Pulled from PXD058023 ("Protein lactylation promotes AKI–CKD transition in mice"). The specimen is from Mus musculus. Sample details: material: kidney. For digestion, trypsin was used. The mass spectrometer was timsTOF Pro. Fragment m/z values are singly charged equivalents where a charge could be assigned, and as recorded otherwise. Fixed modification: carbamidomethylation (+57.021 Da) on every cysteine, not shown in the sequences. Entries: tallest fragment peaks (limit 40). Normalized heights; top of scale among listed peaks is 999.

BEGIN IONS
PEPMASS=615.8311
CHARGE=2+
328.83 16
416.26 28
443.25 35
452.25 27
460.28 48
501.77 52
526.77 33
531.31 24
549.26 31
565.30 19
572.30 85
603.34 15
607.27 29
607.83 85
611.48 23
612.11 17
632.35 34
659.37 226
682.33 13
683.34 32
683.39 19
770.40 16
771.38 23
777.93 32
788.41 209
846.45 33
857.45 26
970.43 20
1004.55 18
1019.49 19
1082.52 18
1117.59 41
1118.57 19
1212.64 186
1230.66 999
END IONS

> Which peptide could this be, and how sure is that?
LDK[+86.0368]EQAALEK - 90%

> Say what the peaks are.
precursor 1230.66; y6 659.37; y7 788.41; b4 572.30; y8 2+ 501.77; y4 460.28; y9 1117.59; b3 443.25; b5-NH3 683.34; y5 531.31; b6 771.38; y7-H2O 770.40; b5-H2O 682.33

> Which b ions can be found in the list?
b3, b4 and b6.